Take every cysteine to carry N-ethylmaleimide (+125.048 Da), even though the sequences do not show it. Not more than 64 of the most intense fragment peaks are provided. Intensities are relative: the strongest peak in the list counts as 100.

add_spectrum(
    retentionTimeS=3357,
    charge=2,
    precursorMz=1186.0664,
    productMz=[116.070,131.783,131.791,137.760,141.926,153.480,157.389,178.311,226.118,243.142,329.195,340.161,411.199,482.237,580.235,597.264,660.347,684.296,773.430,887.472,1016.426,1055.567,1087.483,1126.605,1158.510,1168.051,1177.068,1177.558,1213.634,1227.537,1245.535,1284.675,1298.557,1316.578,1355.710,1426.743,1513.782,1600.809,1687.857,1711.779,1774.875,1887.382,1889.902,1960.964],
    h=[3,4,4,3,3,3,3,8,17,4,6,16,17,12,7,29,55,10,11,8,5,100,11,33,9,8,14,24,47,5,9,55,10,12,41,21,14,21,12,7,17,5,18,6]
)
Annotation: {"b2": 226.118, "y3": 329.195, "b3": 340.161, "b4": 411.199, "b5": 482.237, "b6-NH3": 580.235, "b6": 597.264, "y6": 660.347, "b7": 684.296, "y7": 773.430, "y8": 887.472, "b11": 1016.426, "y10": 1055.567, "b12": 1087.483, "y11": 1126.605, "b13": 1158.510, "p-H2O 2+": 1177.068, "p-NH3 2+": 1177.558, "y12": 1213.634, "b14-H2O": 1227.537, "b14": 1245.535, "y13": 1284.675, "b15-H2O": 1298.557, "b15": 1316.578, "y14": 1355.710, "y15": 1426.743, "y16": 1513.782, "y17": 1600.809, "y18": 1687.857, "b19": 1711.779, "y19": 1774.875, "y20": 1889.902, "y21": 1960.964}
Sequences that fit:
1. PQNAADSSSSAAASAPANLPFSGPR (99%)
Modified residues: none | Calculated monoisotopic mass: 2370.1200 Da | Explained intensity: 93% | Cleavages seen: 18 of 24 | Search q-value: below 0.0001 | From protein: polynucleotide adenylyltransferase (FGENESH: predicted gene_10.208, A0A0K3CM36) | Protein positions: 41-65 | Neutral mass: 2370.118 Da

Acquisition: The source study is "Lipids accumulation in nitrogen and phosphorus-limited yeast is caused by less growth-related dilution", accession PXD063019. Species in the dataset: Yarrowia lipolytica and Rhodotorula toruloides. Sample conditions: strain: IFO0880; material: cells; method: label-free data-dependent acquisition, Orbitrap Fusion Lumos. Proteolytic enzyme: trypsin. The peptide ions were fragmented by HCD.